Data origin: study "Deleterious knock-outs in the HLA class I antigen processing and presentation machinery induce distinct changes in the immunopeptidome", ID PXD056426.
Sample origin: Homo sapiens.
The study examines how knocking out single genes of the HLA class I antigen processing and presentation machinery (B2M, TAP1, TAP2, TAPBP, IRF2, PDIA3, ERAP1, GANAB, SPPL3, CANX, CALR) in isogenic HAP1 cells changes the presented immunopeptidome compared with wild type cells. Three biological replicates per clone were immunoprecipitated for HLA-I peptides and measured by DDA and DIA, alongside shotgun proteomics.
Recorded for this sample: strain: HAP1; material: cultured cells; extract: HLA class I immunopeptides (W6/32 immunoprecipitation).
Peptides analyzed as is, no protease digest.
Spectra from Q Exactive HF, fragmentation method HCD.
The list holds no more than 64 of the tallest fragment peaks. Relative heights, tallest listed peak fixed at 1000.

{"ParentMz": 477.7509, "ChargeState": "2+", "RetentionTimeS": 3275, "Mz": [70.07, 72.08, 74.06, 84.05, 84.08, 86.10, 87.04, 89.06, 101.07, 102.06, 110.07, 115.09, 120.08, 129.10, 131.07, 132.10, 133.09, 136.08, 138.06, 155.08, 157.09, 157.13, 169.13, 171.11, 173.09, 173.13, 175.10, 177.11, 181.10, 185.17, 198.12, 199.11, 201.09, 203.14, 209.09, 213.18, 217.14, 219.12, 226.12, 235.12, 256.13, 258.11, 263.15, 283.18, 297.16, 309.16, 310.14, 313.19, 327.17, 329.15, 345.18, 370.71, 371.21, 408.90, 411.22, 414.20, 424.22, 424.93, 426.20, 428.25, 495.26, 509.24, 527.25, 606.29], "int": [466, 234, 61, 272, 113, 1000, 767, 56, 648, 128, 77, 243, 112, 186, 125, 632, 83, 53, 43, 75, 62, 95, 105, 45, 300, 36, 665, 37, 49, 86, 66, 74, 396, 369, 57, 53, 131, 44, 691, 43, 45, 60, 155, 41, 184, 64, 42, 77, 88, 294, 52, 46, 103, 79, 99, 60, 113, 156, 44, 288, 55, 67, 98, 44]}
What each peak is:
| m/z | ion |
|---|---|
| 132.10 | y(1) +L |
| 203.14 | y(2) +A |
| 428.25 | y(4) +PQ |
| 201.09 | b(2) +AE |
| 329.15 | b(3) +Q |
| 426.20 | b(4) +P |
| 527.25 | b(5) +T |
| 313.19 | y(3)-18 |
| 411.22 | y(4)-17 |
| 509.24 | b(5)-18 |
| 606.29 | b(6)-18 |
| 173.09 | a(2) |
| 297.16 | PQA internal |
| 309.16 | QPT-18 internal |
| 327.17 | QPT internal |
| 424.22 | QPTP internal |
| 495.26 | PTPQA internal |
| 70.07 | immonium P |
| 74.06 | immonium T |
| 84.05 | immonium E-18 |
| 86.10 | immonium L/I |
| 101.07 | immonium Q |
| 102.06 | immonium E |
ID: AEQPTPQAL
Probability correct: 99%
Alternative assignments: none
Mods: none; Mass error: +5.7 ppm; Matched intensity: 52%; Cleavages seen: 6 of 8; Residues the ladder does not order: A1-E2, P6-Q7